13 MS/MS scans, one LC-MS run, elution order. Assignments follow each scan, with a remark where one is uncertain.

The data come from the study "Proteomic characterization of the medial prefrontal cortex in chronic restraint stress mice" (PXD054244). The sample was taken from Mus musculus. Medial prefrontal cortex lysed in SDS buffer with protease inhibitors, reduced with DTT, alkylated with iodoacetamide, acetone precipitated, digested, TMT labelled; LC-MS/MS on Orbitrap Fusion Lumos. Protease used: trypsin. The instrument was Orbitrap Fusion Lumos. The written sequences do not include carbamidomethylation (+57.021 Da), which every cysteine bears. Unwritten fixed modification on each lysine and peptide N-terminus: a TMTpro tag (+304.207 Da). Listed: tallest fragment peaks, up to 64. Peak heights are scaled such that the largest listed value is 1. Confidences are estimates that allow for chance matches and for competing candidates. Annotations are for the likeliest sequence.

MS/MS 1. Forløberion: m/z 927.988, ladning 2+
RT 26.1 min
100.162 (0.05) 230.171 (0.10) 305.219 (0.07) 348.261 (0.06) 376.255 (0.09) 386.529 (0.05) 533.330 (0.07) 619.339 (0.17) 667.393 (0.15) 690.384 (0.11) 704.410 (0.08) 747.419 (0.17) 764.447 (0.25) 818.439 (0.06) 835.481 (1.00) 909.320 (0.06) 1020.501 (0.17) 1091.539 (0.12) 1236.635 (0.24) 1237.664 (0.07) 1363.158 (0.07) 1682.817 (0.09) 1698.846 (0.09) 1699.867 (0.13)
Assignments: 305.219 (tag ion) | 348.261 (a1) | 376.255 (b1) | 619.339 (b4) | 667.393 (y7) | 690.384 (b5) | 747.419 (y8-NH3) | 764.447 (y8) | 835.481 (y9) | 1020.501 (b9) | 1091.539 (b10) | 1236.635 (y14)
Assignment: AGADAASGDAPPPALGGR
Estimated confidence: probable, 90%
Runners-up: none

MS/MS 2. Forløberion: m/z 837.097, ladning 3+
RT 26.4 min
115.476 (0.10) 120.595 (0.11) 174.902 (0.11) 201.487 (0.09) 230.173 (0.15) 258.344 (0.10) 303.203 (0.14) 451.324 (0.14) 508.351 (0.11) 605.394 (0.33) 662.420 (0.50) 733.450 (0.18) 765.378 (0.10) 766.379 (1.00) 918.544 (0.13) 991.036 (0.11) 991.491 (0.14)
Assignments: 303.203 (y3^2) | 451.324 (y1) | 508.351 (y2) | 605.394 (y3) | 662.420 (y4) | 733.450 (y5) | 766.379 (b5) | 918.544 (y7) | 991.491 (b7)
Assignment: TMGGDPQNSGDVGAGQAGPGK
Estimated confidence: probable, 90%
Runners-up: none

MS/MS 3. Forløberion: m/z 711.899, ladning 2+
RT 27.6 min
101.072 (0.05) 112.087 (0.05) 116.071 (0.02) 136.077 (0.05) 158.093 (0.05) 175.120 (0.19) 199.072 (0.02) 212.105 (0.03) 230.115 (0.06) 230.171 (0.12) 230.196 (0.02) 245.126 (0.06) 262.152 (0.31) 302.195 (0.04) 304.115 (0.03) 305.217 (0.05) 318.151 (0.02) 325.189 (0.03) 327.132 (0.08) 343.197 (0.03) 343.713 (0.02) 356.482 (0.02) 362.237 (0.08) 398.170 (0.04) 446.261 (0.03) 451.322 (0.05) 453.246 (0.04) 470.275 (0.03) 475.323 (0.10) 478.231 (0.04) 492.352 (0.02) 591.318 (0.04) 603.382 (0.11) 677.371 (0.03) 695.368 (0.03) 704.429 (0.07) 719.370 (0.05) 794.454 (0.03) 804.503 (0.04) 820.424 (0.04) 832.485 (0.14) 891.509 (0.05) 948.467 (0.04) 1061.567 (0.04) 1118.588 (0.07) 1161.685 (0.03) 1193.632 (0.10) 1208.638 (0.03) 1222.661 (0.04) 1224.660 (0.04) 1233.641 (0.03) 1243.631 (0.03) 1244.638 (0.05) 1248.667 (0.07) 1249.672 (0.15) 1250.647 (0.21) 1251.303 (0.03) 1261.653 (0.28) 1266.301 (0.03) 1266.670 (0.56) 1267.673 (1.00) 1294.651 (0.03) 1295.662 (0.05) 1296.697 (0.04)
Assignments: 101.072 (imm. Q) | 112.087 (imm. R-NH3) | 158.093 (y1-NH3) | 175.120 (y1) | 245.126 (y2-NH3) | 262.152 (y2) | 304.115 (internal SES) | 305.217 (tag ion) | 325.189 (internal LQT-H2O) | 343.197 (internal LQT) | 362.237 (b1) | 475.323 (b2) | 478.231 (y4) | 591.318 (y5) | 603.382 (b3) | 704.429 (b4) | 719.370 (y6) | 820.424 (y7) | 832.485 (b5) | 948.467 (y8) | 1061.567 (y9) | 1248.667 (b9)
Assignment: GLQTQLSESR
Estimated confidence: secure, 99%
Runners-up: none

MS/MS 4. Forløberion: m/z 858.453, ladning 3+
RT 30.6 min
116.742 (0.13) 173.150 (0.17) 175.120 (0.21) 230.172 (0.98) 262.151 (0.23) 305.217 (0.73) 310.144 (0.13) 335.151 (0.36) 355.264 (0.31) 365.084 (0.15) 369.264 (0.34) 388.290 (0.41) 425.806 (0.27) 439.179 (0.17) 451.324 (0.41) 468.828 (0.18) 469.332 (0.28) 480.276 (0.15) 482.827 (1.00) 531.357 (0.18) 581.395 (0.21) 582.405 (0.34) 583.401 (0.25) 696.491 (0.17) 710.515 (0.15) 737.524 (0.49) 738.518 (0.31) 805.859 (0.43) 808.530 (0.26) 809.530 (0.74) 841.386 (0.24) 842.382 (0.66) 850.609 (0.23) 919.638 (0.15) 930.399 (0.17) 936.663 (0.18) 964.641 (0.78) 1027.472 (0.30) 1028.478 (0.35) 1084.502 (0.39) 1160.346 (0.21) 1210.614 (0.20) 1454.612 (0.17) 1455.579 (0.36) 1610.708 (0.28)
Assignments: 305.217 (tag ion) | 369.264 (b1^2) | 425.806 (b2^2) | 451.324 (y1) | 482.827 (b3^2) | 737.524 (b1) | 850.609 (b2) | 936.663 (a3) | 964.641 (b3)
Assignment: KINNVMAMCEYCK
Estimated confidence: favoured, 65%
Runners-up: none

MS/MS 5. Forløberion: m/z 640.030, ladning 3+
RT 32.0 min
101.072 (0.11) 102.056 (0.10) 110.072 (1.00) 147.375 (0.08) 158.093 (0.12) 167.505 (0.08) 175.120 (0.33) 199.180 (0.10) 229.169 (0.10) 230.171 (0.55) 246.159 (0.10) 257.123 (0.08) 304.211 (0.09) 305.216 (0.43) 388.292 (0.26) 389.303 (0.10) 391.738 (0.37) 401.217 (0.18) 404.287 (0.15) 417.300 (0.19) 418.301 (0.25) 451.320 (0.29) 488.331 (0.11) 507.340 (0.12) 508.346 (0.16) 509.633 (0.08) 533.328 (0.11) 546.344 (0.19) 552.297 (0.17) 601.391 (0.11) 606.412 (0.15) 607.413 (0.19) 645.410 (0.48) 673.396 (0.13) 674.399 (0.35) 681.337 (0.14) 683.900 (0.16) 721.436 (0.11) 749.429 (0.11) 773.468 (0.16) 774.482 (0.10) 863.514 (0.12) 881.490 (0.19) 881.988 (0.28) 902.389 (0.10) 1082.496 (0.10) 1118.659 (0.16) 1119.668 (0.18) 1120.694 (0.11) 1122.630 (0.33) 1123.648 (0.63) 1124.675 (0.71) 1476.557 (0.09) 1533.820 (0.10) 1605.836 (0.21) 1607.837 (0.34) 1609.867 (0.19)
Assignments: 102.056 (imm. E) | 158.093 (y1-NH3) | 175.120 (y1) | 305.216 (tag ion) | 404.287 (b1) | 546.344 (b5-NH3^2) | 552.297 (y4) | 681.337 (y5) | 683.900 (b7^2) | 749.429 (b8^2) | 1082.496 (y9)
Assignment: VKGTNEEMVFR
Estimated confidence: probable, 90%
Runners-up: none

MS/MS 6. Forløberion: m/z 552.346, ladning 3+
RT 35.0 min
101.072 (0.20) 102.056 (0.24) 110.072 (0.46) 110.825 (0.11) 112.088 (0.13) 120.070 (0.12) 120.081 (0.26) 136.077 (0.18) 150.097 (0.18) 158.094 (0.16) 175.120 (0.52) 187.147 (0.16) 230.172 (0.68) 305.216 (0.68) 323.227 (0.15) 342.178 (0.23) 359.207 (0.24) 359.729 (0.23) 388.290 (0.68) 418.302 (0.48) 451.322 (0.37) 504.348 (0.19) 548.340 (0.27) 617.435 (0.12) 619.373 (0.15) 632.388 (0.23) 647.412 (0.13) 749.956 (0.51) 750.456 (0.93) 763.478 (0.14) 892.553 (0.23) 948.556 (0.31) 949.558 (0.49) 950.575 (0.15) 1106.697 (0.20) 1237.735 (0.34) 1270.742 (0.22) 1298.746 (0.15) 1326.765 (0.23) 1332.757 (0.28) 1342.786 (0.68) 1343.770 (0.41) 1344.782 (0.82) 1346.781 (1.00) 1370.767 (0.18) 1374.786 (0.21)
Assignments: 112.088 (imm. R-NH3) | 158.094 (y1-NH3) | 175.120 (y1) | 305.216 (tag ion) | 342.178 (y3-NH3) | 359.207 (y3) | 418.302 (b1) | 619.373 (y8^2) | 632.388 (b3-H2O) | 763.478 (b4) | 892.553 (y5) | 1106.697 (y7) | 1237.735 (y8)
Assignment: LMTLTKPSR
Estimated confidence: secure, 99%
Runners-up: none

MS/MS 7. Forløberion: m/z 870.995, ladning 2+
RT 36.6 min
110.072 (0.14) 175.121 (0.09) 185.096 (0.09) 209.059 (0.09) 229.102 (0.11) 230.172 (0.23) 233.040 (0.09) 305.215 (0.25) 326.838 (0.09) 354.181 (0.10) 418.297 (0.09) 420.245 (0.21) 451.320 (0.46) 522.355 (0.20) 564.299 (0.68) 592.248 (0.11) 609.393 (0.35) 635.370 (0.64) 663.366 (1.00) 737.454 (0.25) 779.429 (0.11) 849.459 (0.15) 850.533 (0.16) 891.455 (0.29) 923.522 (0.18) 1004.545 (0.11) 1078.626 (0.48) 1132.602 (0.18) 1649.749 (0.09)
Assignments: 229.102 (internal PM) | 305.215 (tag ion) | 420.245 (b1) | 451.320 (y1) | 522.355 (y2) | 564.299 (b3) | 609.393 (y3) | 635.370 (a4) | 663.366 (b4) | 737.454 (y4) | 850.533 (y5) | 891.455 (b6) | 1004.545 (b7) | 1078.626 (y7) | 1132.602 (b8)
Assignment: DSGVPMLQSAK
Estimated confidence: secure, 99%
Runners-up: none

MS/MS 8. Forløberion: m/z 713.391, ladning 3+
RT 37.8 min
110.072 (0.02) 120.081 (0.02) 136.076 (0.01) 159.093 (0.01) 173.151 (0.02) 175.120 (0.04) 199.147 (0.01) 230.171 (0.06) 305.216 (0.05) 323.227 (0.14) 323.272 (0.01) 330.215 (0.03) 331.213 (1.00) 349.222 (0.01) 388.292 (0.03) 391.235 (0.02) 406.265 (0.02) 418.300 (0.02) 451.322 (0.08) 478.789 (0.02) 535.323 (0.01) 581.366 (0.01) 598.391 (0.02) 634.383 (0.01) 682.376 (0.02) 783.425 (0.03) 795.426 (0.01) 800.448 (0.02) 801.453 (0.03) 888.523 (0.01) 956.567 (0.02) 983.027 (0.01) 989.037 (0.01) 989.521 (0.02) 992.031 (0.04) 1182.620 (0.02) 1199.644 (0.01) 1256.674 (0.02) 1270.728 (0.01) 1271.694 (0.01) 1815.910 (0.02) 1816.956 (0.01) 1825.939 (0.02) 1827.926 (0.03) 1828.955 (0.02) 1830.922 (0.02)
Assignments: 120.081 (imm. F) | 136.076 (imm. Y) | 159.093 (imm. W) | 175.120 (y1) | 305.216 (tag ion) | 406.265 (b1) | 478.789 (y4^2) | 535.323 (b2-H2O) | 682.376 (b3) | 783.425 (b4) | 956.567 (y4) | 1182.620 (y6-NH3) | 1199.644 (y6) | 1256.674 (y7)
Assignment: TFETVGQDKWYR
Estimated confidence: probable, 90%
Runners-up: none

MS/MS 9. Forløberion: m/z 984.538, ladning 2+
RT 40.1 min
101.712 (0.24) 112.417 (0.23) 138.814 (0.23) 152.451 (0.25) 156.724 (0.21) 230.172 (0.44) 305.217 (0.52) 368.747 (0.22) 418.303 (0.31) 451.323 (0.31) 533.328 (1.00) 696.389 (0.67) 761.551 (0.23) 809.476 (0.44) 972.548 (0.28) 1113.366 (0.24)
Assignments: 305.217 (tag ion) | 418.303 (b1) | 451.323 (y1) | 533.328 (b2) | 696.389 (b3) | 809.476 (b4) | 972.548 (b5)
Assignment: IDYIYNTDQSK
Estimated confidence: secure, 99%
Runners-up: none

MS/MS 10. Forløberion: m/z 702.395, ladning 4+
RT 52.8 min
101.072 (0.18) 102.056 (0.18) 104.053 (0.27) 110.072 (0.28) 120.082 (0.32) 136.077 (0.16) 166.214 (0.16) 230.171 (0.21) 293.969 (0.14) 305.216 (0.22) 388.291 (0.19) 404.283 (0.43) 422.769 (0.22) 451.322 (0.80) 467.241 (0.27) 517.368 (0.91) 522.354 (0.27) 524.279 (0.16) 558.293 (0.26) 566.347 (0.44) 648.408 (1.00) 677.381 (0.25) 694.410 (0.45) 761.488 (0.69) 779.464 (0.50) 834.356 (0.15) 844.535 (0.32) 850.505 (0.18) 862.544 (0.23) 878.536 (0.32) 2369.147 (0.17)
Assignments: 101.072 (imm. Q) | 102.056 (imm. E) | 104.053 (imm. M) | 305.216 (tag ion) | 404.283 (b1) | 451.322 (y1) | 517.368 (b2) | 566.347 (y2) | 648.408 (b3) | 677.381 (y3-NH3) | 694.410 (y3) | 761.488 (b4) | 844.535 (b5-H2O) | 850.505 (y5) | 862.544 (b5)
Assignment: VLMLTLQNDPPSLETGVQDK
Estimated confidence: probable, 90%
Runners-up: none

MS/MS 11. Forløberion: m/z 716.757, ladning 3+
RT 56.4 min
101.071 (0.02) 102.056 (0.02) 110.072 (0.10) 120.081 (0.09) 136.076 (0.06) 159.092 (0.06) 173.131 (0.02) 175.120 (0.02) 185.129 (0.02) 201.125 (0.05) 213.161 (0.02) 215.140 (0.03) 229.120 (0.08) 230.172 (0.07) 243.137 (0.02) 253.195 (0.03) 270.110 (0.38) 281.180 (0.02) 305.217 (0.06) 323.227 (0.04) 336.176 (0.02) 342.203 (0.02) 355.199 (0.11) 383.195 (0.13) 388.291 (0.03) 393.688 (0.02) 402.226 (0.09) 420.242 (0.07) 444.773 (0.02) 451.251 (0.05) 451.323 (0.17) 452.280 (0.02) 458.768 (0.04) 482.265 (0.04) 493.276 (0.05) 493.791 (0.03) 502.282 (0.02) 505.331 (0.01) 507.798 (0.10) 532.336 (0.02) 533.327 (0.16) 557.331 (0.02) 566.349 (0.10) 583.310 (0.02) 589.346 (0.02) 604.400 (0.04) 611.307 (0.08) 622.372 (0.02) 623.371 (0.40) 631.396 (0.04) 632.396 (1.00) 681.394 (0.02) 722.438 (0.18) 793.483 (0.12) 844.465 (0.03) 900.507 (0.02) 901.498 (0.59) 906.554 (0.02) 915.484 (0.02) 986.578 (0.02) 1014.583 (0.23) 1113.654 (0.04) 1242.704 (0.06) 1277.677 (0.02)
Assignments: 102.056 (imm. E) | 185.129 (internal IA) | 201.125 (internal DI-CO) | 213.161 (internal IV) | 215.140 (internal EI-CO) | 229.120 (internal DI) | 243.137 (internal EI) | 270.110 (internal PGD) | 305.217 (tag ion) | 342.203 (internal IVE) | 383.195 (internal PGDI) | 420.242 (b1) | 451.323 (y1) | 482.265 (internal PGDIV) | 505.331 (a2) | 533.327 (b2) | 566.349 (y2) | 604.400 (a3) | 611.307 (internal PGDIVE) | 623.371 (y3) | 632.396 (b3) | 722.438 (y4) | 793.483 (y5) | 901.498 (b6) | 906.554 (y6) | 1014.583 (b7) | 1113.654 (b8) | 1242.704 (b9)
Assignment: DIVPGDIVEIAVGDK
Estimated confidence: secure, 99%
Runners-up: none

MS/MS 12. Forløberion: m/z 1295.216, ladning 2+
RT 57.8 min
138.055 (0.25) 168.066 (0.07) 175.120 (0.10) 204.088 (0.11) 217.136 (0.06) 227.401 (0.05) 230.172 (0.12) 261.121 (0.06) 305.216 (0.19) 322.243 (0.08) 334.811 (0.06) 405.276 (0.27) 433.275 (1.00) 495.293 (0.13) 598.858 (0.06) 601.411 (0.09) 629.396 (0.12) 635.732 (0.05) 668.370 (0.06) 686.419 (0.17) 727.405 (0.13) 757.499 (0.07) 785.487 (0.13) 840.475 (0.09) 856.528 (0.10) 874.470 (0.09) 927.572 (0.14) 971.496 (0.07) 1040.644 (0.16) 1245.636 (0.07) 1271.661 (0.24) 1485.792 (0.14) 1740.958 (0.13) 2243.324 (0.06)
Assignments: 175.120 (y1) | 305.216 (tag ion) | 405.276 (a1) | 433.275 (b1) | 495.293 (internal PVGVAA) | 629.396 (b3) | 686.419 (b4) | 785.487 (b5) | 856.528 (b6) | 927.572 (b7) | 1040.644 (b8) | 1271.661 (y11-CH4SO) | 1485.792 (y13-CH4SO) | 1740.958 (y16-CH4SO)
Assignment: QPVGVAAIITPWNFPSAM[Oxidation]ITR
Estimated confidence: probable, 90%
Runners-up: none

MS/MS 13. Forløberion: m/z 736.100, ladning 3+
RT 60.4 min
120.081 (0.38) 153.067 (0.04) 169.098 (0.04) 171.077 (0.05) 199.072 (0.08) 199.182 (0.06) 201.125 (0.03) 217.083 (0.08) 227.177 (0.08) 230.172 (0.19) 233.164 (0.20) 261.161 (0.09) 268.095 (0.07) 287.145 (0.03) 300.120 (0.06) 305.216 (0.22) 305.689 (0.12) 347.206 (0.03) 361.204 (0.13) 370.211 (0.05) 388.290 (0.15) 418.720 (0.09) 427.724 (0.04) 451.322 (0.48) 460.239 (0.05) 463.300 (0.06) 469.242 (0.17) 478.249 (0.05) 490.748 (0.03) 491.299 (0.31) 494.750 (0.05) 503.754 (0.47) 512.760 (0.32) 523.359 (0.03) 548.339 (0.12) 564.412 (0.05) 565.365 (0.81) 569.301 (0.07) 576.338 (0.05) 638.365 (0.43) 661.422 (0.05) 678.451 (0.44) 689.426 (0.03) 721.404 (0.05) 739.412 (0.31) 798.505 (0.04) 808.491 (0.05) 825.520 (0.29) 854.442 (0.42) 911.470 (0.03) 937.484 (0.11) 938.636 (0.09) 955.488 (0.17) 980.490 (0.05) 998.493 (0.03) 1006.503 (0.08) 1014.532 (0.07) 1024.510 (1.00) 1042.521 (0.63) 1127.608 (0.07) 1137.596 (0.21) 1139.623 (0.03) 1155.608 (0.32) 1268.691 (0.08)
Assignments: 120.081 (imm. F) | 199.072 (internal TD-H2O) | 199.182 (internal II-CO) | 201.125 (internal SI) | 217.083 (internal TD) | 227.177 (internal II) | 233.164 (internal LF-CO) | 261.161 (internal LF) | 305.216 (tag ion) | 451.322 (y1) | 463.300 (a1) | 491.299 (b1) | 548.339 (y2-NH3) | 565.365 (y2) | 638.365 (b2) | 661.422 (y3-NH3) | 678.451 (y3) | 721.404 (b3-H2O) | 739.412 (b3) | 808.491 (y4-NH3) | 825.520 (y4) | 854.442 (b4) | 937.484 (b5-H2O) | 955.488 (b5) | 1014.532 (a6) | 1024.510 (b6-H2O) | 1042.521 (b6) | 1127.608 (a7) | 1137.596 (b7-H2O) | 1155.608 (b7) | 1268.691 (b8)
Assignment: WFTDTSIILFLNK
Estimated confidence: secure, 99%
Runners-up: none